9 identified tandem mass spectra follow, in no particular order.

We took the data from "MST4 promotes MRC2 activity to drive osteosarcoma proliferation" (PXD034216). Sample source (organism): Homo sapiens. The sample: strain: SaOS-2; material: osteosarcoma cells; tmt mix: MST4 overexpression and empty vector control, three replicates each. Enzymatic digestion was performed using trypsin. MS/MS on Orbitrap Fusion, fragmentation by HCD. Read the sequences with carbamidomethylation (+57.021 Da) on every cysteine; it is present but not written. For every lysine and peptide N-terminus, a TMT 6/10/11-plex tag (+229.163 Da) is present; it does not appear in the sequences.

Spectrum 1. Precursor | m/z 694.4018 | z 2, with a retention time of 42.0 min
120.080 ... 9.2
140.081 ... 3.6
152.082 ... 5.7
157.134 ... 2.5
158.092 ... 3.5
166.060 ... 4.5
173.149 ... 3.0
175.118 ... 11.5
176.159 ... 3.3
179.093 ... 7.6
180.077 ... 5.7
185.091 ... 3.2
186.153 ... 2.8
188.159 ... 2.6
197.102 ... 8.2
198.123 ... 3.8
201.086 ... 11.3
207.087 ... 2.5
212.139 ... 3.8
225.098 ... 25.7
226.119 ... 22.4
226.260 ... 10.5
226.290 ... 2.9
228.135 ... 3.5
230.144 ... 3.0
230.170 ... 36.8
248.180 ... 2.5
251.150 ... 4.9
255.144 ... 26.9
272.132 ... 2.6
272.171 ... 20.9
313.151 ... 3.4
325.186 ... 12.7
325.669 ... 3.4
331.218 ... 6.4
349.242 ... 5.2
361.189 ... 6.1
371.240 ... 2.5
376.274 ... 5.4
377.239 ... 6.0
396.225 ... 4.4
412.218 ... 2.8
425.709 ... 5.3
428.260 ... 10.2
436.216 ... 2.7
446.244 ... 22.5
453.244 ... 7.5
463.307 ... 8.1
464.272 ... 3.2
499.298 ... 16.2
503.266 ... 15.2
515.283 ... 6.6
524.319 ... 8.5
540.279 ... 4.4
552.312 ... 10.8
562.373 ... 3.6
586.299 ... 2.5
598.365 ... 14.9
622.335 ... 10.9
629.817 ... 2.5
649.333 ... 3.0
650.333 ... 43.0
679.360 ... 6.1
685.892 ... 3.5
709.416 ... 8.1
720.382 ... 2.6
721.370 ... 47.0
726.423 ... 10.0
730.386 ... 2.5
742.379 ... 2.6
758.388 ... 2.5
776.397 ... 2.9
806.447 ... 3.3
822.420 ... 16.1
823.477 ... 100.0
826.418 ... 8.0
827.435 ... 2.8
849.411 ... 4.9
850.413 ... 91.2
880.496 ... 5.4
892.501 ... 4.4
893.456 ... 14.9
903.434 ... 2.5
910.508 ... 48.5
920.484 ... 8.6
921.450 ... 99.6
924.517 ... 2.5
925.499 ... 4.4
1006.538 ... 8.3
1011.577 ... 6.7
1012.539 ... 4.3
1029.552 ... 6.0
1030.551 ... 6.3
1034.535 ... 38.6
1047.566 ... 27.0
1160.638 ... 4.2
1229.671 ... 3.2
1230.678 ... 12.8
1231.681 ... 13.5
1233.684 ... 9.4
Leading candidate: FSSQFVSK - probable, 90%
Error: -1.6 ppm | Species: Homo sapiens | Residues whose order the peaks leave open: S3-Q4
Peak labels: 120.080 -> imm. F, 230.170 -> whole tag, 349.242 -> a1, 376.274 -> y1, 377.239 -> b1, 463.307 -> y2, 464.272 -> b2, 562.373 -> y3, 679.360 -> b4, 685.892 -> precursor-NH3++, 826.418 -> b5, 924.517 -> y6, 925.499 -> b6, 1011.577 -> y7, 1012.539 -> b7

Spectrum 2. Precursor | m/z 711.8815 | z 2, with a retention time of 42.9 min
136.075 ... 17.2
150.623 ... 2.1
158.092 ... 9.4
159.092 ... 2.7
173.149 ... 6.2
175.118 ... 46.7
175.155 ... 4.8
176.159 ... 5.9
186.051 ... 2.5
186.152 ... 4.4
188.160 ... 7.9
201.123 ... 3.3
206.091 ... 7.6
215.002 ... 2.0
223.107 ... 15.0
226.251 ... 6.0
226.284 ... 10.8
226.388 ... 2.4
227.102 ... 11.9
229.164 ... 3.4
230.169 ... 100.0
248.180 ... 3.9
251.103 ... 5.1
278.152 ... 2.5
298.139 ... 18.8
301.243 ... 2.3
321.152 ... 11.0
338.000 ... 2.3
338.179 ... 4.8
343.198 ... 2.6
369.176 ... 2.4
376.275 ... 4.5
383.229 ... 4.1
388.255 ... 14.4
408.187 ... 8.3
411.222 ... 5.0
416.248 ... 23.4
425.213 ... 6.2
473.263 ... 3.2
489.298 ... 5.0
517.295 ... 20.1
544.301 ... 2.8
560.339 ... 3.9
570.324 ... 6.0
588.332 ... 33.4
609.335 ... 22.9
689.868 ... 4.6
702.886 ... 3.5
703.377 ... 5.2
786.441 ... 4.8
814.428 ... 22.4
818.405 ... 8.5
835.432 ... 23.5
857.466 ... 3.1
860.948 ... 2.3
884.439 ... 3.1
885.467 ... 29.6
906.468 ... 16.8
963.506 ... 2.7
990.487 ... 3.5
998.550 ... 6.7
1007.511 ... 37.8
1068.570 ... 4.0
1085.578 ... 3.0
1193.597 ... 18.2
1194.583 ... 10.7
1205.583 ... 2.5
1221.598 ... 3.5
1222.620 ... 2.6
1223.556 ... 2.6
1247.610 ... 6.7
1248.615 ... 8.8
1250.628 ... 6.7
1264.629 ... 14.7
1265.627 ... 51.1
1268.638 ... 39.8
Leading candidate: WTAPEAISYR - confident, 99%
Error: -1.5 ppm | Species: Homo sapiens | Residues whose order the peaks leave open: P4-E5
Peak labels: 136.075 -> imm. Y, 158.092 -> y1-NH3, 159.092 -> imm. W, 175.118 -> y1, 201.123 -> internal IS, 223.107 -> internal SY-CO, 227.102 -> internal PE, 230.169 -> whole tag, 251.103 -> internal SY, 298.139 -> internal APE, 321.152 -> y2-NH3, 338.179 -> y2, 369.176 -> internal APEA, 388.255 -> a1, 408.187 -> y3-NH3, 411.222 -> internal PEAI, 416.248 -> b1, 425.213 -> y3, 489.298 -> a2, 517.295 -> b2, 560.339 -> a3, 570.324 -> b3-H2O, 588.332 -> b3, 609.335 -> y5, 814.428 -> b5, 818.405 -> y7-NH3, 835.432 -> y7, 857.466 -> a6, 885.467 -> b6, 906.468 -> y8, 990.487 -> y9-NH3, 998.550 -> b7, 1007.511 -> y9, 1085.578 -> b8

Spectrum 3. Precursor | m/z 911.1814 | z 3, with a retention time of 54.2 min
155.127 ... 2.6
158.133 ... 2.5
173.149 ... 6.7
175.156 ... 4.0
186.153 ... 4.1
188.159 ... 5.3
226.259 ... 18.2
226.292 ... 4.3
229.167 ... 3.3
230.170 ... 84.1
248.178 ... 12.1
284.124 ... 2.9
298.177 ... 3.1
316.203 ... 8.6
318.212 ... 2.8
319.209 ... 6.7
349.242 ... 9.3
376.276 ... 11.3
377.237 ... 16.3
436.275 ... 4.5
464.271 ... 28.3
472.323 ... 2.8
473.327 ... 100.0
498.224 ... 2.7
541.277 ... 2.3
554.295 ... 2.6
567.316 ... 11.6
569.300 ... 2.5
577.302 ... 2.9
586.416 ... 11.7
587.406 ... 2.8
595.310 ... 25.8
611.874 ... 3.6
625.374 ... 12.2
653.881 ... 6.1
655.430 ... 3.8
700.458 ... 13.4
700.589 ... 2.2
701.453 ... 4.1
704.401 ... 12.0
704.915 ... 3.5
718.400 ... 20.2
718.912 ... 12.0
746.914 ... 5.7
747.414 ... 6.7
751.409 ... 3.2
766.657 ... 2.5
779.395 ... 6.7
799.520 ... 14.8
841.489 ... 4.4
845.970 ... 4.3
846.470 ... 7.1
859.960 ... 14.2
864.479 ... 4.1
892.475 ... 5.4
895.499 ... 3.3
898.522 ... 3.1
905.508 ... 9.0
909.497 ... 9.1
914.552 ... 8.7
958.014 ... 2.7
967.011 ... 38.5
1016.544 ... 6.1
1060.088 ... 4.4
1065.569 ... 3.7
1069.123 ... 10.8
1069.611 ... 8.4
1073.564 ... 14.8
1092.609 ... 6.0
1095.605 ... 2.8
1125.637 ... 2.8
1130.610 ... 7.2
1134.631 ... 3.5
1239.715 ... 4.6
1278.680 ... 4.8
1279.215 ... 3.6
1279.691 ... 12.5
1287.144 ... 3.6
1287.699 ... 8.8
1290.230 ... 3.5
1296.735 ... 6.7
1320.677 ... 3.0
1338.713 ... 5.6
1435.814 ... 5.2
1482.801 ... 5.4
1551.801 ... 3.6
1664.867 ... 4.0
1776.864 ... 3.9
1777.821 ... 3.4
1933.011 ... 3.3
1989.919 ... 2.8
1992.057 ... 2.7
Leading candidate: FSMPSLKGEGPEVDVNLPK - confident, 99%
Error: -0.4 ppm | Species: Homo sapiens | Residues whose order the peaks leave open: P4-S5, P11-E12
Peak labels: 230.170 -> whole tag, 284.124 -> internal EGP, 298.177 -> internal PSL, 349.242 -> a1, 376.276 -> y1, 377.237 -> b1, 436.275 -> a2, 464.271 -> b2, 473.327 -> y2, 567.316 -> a3, 577.302 -> b3-H2O, 586.416 -> y3, 595.310 -> b3, 625.374 -> b7++, 653.881 -> b8++, 655.430 -> internal PSLK, 700.458 -> y4, 718.400 -> b9++, 746.914 -> b10++, 747.414 -> b10++ 13C, 779.395 -> b5, 799.520 -> y5, 859.960 -> b12++, 864.479 -> a6, 892.475 -> b6, 905.508 -> precursor-NH3+++, 909.497 -> b13++, 914.552 -> y6, 958.014 -> b14-H2O++, 967.011 -> b14++, 1016.544 -> b15++, 1069.123 -> y16++, 1073.564 -> b16++, 1125.637 -> y8-NH3, 1134.631 -> y17++, 1239.715 -> y9, 1296.735 -> y10, 1435.814 -> b9, 1482.801 -> y12, 1933.011 -> b14

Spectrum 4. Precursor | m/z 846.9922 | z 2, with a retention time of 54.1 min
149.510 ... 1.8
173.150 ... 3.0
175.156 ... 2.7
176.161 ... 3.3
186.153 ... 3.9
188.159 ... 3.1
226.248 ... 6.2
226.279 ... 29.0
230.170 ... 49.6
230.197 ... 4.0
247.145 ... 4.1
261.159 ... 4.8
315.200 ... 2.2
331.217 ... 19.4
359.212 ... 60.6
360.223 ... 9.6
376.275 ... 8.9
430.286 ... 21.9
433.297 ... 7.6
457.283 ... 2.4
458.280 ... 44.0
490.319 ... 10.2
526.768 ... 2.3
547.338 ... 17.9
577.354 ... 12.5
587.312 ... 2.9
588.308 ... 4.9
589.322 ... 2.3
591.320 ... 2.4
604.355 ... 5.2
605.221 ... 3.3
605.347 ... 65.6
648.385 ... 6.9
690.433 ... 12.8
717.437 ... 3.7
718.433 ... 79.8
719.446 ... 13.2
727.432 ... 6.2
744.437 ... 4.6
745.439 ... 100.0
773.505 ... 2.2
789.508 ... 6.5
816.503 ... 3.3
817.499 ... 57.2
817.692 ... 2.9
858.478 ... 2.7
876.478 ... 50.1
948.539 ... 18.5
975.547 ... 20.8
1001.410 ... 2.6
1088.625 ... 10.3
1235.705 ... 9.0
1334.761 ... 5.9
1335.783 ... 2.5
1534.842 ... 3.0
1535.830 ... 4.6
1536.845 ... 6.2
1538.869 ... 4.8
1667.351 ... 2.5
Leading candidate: EVFLVMPTGGGK - confident, 99%
Error: +0.7 ppm | Species: Homo sapiens | Residues whose order the peaks leave open: none
Peak labels: 230.170 -> whole tag, 247.145 -> internal VF, 261.159 -> internal FL, 331.217 -> a1, 359.212 -> b1, 376.275 -> y1, 430.286 -> a2, 433.297 -> y2, 458.280 -> b2, 490.319 -> y3, 547.338 -> y4, 577.354 -> a3, 605.347 -> b3, 648.385 -> y5, 690.433 -> a4, 718.433 -> b4, 727.432 -> y6-H2O, 745.439 -> y6, 789.508 -> a5, 817.499 -> b5, 876.478 -> y7, 948.539 -> b6, 975.547 -> y8, 1088.625 -> y9, 1235.705 -> y10, 1334.761 -> y11

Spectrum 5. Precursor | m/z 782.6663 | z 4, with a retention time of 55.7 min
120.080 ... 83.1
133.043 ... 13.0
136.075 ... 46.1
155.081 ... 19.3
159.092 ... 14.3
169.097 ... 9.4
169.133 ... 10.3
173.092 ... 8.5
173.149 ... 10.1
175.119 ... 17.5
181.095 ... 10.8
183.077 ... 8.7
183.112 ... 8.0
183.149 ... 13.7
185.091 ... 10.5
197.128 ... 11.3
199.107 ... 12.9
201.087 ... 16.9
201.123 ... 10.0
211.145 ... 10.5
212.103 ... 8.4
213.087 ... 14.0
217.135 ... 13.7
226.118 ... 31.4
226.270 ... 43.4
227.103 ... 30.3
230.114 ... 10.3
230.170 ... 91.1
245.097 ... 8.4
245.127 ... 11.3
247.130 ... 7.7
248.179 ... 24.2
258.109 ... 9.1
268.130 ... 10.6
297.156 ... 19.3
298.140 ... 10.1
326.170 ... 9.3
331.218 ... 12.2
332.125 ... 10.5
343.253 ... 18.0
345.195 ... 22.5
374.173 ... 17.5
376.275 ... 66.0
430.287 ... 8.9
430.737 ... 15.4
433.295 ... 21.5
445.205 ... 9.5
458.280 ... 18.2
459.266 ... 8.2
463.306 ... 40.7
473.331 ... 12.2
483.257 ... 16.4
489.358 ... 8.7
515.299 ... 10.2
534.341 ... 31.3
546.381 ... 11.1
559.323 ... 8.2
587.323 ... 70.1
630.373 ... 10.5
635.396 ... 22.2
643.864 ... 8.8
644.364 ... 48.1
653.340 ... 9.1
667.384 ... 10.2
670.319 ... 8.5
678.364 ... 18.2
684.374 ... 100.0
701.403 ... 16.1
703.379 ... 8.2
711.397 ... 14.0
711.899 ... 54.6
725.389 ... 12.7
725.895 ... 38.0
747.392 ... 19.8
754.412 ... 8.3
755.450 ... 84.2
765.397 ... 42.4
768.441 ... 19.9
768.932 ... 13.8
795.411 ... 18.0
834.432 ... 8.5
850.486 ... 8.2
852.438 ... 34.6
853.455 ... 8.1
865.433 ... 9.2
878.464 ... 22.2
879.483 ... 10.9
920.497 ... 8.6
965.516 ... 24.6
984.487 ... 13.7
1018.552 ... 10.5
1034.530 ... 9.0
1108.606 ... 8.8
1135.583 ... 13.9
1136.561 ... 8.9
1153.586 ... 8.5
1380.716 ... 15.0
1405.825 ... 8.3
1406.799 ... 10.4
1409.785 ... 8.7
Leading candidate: TPSYSISSTLNPQAPEFILGCTASK - confident, 99%
Error: +1.5 ppm | Species: Homo sapiens | Residues whose order the peaks leave open: P2-S3, I6-S7, S8-T9, L10-N11, P12-L19
Peak labels: 120.080 -> imm. F, 133.043 -> imm. C(cam), 136.075 -> imm. Y, 230.170 -> whole tag, 297.156 -> internal PQA, 298.140 -> internal APE, 331.218 -> b1, 376.275 -> y1, 445.205 -> internal APEF, 463.306 -> y2, 515.299 -> b3, 534.341 -> y3, 635.396 -> y4, 670.319 -> internal PQAPEF, 678.364 -> b4, 747.392 -> b5-H2O, 765.397 -> b5, 795.411 -> y5, 834.432 -> y6-H2O, 852.438 -> y6, 965.516 -> b7, 1034.530 -> b8-H2O, 1135.583 -> b9-H2O, 1153.586 -> b9, 1380.716 -> b11

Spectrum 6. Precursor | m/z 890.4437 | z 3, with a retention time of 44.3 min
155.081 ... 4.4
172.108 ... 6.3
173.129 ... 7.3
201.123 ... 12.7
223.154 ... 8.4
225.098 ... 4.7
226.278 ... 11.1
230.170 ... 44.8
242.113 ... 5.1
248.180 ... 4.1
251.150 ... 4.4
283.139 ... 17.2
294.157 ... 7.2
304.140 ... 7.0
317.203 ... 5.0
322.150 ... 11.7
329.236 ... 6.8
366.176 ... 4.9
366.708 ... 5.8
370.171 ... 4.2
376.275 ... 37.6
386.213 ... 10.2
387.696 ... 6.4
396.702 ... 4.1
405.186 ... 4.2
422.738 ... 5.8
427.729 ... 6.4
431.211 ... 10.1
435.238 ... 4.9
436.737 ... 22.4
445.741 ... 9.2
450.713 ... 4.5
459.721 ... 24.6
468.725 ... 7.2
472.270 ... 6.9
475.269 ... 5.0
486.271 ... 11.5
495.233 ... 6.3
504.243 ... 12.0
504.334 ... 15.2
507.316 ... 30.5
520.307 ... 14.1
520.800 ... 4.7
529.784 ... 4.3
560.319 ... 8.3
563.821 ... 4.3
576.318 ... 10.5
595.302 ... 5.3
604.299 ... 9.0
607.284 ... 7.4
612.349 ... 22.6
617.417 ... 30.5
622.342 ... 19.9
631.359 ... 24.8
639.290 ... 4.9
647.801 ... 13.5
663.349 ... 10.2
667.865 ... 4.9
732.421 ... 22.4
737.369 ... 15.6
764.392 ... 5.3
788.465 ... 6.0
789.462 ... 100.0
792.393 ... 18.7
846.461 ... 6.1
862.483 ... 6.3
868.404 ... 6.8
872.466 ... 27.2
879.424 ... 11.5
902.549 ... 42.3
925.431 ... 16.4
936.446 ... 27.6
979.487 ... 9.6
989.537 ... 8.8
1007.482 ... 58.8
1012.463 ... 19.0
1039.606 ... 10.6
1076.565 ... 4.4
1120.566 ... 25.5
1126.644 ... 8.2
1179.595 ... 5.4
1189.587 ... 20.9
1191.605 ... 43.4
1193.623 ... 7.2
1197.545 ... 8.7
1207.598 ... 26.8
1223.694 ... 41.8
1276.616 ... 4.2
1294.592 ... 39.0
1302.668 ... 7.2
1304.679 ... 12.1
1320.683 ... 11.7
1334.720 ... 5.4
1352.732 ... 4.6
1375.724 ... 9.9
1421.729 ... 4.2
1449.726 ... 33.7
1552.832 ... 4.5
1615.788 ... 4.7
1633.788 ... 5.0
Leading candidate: VSGSATGTVSDLAPGQSGMDDMK - confident, 99%
Error: +0.1 ppm | Species: Homo sapiens | Residues whose order the peaks leave open: S2-S4, T6-V9, S10-D11, G15-Q16
Peak labels: 230.170 -> whole tag, 283.139 -> internal PGQ, 329.236 -> b1, 370.171 -> internal PGQS, 376.275 -> y1, 507.316 -> y2, 560.319 -> b4, 622.342 -> y3, 631.359 -> b5, 639.290 -> y10-NH3++, 647.801 -> y10++, 737.369 -> y4, 868.404 -> y5, 872.466 -> b8-H2O, 925.431 -> y6, 989.537 -> b9, 1012.463 -> y7, 1191.605 -> b11, 1197.545 -> y9, 1294.592 -> y10, 1304.679 -> b12, 1375.724 -> b13

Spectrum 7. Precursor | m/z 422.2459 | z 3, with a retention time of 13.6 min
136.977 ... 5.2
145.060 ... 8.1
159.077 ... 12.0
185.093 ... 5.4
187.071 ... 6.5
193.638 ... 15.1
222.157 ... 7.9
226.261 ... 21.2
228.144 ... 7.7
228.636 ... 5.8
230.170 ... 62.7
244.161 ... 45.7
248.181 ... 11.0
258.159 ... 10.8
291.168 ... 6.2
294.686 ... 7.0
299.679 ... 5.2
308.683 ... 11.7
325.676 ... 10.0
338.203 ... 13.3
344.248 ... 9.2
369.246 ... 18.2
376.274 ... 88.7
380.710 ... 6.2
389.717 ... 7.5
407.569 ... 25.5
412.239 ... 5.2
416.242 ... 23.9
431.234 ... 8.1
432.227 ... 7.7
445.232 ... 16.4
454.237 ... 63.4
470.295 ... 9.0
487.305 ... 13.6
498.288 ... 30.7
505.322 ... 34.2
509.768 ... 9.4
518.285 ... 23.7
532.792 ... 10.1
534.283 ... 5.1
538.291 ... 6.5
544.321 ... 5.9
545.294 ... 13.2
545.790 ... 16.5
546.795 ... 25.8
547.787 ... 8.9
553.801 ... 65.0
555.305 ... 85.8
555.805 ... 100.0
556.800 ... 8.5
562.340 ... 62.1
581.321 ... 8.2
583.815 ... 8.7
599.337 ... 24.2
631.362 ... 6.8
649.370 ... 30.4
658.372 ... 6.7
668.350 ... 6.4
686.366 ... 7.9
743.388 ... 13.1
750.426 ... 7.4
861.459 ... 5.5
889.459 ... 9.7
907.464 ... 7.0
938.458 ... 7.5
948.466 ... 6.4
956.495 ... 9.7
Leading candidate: RETSGEK - confident, 99%
Error: -2.4 ppm | Residues whose order the peaks leave open: none
Peak labels: 193.638 -> b1++, 230.170 -> whole tag, 244.161 -> y2-H2O++, 258.159 -> b2++, 299.679 -> b3-H2O++, 308.683 -> b3++, 376.274 -> y1, 380.710 -> b5++, 416.242 -> precursor-H2O+++, 431.234 -> y6-H2O++, 445.232 -> b6++, 487.305 -> y2-H2O, 498.288 -> b2-NH3, 505.322 -> y2, 544.321 -> y3-H2O, 562.340 -> y3, 599.337 -> b3-NH3, 631.362 -> y4-H2O, 649.370 -> y4, 686.366 -> b4-NH3, 743.388 -> b5-NH3, 750.426 -> y5, 861.459 -> y6-H2O, 889.459 -> b6

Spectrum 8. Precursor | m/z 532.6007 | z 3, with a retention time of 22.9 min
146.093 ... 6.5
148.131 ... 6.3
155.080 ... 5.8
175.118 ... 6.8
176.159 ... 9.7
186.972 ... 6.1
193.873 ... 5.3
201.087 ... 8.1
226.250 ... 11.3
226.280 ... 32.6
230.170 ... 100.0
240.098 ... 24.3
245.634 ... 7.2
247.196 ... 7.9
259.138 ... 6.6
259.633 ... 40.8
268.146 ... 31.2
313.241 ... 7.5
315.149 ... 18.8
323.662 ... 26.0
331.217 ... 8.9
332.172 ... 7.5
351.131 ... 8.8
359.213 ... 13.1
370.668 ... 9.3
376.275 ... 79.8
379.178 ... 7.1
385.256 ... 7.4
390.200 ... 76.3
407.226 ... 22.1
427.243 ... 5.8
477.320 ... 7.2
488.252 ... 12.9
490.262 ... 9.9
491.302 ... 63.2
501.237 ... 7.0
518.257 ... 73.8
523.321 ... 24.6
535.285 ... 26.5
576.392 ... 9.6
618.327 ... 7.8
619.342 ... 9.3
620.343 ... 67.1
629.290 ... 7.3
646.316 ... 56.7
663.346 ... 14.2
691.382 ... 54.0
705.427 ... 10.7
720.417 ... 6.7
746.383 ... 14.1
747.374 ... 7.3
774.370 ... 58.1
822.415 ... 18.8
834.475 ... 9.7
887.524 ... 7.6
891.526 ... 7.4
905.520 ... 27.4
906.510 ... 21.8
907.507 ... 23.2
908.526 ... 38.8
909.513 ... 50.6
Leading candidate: CQQQMAEDK - confident, 99%
Error: -2.9 ppm | Species: Homo sapiens | Residues whose order the peaks leave open: none
Peak labels: 201.087 -> internal AE, 230.170 -> whole tag, 376.275 -> y1, 390.200 -> b1, 490.262 -> a2, 491.302 -> y2, 501.237 -> b2-NH3, 518.257 -> b2, 618.327 -> a3, 620.343 -> y3, 629.290 -> b3-NH3, 646.316 -> b3, 691.382 -> y4, 746.383 -> a4, 774.370 -> b4, 822.415 -> y5

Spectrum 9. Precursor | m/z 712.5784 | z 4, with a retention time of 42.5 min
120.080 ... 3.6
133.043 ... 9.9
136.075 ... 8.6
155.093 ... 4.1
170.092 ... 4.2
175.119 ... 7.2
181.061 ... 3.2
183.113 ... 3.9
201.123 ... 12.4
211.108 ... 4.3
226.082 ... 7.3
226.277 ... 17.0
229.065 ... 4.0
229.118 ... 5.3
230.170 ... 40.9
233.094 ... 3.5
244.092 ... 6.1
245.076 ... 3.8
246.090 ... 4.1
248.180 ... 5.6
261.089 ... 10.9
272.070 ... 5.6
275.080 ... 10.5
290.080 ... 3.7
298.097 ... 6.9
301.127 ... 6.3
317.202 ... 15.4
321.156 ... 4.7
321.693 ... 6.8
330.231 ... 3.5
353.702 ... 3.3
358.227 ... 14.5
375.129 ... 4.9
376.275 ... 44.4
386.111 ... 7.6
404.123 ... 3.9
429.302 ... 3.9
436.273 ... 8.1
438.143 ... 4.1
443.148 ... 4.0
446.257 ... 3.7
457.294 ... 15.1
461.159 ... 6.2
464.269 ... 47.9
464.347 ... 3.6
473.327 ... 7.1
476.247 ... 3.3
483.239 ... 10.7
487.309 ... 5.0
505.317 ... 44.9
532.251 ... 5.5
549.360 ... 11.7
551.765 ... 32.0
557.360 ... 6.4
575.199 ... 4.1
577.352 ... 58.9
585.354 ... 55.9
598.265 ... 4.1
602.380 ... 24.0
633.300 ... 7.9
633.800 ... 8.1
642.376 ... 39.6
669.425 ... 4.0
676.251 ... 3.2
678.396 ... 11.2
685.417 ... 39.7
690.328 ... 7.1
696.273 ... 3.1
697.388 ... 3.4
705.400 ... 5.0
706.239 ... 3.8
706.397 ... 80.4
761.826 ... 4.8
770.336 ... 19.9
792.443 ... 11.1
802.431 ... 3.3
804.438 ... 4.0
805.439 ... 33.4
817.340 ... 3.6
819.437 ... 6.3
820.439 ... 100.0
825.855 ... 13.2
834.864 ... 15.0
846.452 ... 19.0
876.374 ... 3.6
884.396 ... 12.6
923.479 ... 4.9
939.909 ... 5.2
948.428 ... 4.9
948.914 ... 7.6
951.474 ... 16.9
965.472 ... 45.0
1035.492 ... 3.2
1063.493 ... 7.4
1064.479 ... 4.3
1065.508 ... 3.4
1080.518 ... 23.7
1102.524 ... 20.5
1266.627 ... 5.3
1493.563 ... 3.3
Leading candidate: SFLENMEVECNYHCYHEK - confident, 99%
Error: -0.8 ppm | Species: Homo sapiens | Residues whose order the peaks leave open: none
Peak labels: 120.080 -> imm. F, 133.043 -> imm. C(cam), 136.075 -> imm. Y, 201.123 -> internal EV-CO, 211.108 -> internal EV-H2O, 226.082 -> internal EN-H2O, 229.118 -> internal EV, 230.170 -> whole tag, 233.094 -> internal ME-CO, 244.092 -> internal EN, 246.090 -> internal NM, 261.089 -> internal ME, 272.070 -> internal EC-H2O, 275.080 -> internal CN, 290.080 -> internal EC, 298.097 -> internal HC, 301.127 -> internal YH, 317.202 -> b1, 321.693 -> y3++, 376.275 -> y1, 386.111 -> internal ECN-H2O, 404.123 -> internal ECN, 436.273 -> a2, 438.143 -> internal CNY, 446.257 -> b2-H2O, 461.159 -> internal YHC, 464.269 -> b2, 483.239 -> y5++, 487.309 -> y2-H2O, 505.317 -> y2, 549.360 -> a3, 551.765 -> y6++, 575.199 -> internal CNYH, 577.352 -> b3, 633.300 -> y7++, 633.800 -> y7++ 13C, 642.376 -> y3, 690.328 -> y8++, 706.397 -> b4, 761.826 -> y9-NH3++, 770.336 -> y9++, 792.443 -> a5, 802.431 -> b5-H2O, 805.439 -> y4, 820.439 -> b5, 825.855 -> y10-H2O++, 834.864 -> y10++, 884.396 -> y11++, 923.479 -> a6, 939.909 -> y12-H2O++, 948.914 -> y12++, 951.474 -> b6, 965.472 -> y5, 1063.493 -> b7-NH3, 1080.518 -> b7, 1102.524 -> y6